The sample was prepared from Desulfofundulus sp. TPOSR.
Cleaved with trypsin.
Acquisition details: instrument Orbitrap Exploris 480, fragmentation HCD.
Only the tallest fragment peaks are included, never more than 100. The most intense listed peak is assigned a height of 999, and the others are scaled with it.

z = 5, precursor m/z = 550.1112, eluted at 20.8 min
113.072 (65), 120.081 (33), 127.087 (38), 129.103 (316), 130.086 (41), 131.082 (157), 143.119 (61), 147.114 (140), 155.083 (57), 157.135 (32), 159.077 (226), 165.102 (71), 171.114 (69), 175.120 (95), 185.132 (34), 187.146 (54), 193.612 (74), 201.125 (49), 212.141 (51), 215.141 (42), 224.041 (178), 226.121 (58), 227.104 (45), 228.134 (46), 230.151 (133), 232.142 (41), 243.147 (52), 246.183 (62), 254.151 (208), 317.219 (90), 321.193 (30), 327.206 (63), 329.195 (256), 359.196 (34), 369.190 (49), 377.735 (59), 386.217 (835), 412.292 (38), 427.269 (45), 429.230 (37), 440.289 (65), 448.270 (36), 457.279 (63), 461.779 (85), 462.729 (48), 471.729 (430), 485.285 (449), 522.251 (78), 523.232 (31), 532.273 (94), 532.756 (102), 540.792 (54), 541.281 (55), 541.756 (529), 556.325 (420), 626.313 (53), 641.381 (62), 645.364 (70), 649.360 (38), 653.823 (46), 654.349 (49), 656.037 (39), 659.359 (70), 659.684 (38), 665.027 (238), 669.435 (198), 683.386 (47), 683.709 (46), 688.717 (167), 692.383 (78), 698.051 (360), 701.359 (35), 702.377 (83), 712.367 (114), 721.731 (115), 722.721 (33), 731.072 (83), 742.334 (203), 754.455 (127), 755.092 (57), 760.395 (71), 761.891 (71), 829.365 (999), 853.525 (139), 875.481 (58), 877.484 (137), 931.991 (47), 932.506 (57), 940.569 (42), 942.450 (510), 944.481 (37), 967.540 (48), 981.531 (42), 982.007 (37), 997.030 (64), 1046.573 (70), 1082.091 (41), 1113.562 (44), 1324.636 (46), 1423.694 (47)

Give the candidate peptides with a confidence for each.
TKGGIVLPETAKEKPQEGEVVAVGPGR, probability 0.99

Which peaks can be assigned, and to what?
y1 at 175.120, y2 at 232.142, y3 at 329.195, y3(2+) at 165.102, y4 at 386.217, y4(2+) at 193.612, y5 at 485.285, y5(2+) at 243.147, y6 at 556.325, y8 at 754.455, y8(2+) at 377.735, b2 at 230.151, b5 at 457.279, b7 at 669.435, b9(2+) at 448.270, b19(2+) at 997.030, b19(3+) at 665.027, b20(2+) at 1046.573, b20(3+) at 698.051, b21(3+) at 731.072, y4-17 at 369.190, b2-18 at 212.141, int(GGI) at 228.134, int(VGP) at 254.151, int(GGIV) at 327.206

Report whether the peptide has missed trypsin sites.
2 skipped, after K2 and K12.

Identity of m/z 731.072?
The signal at m/z 731.072 is annotated b21(3+): the first 21 residues (TKGGIVLPETAKEKPQEGEVV), charge 3+.

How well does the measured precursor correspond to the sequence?
Compared with the calculated m/z (550.1078), the error amounts to +6.2 ppm.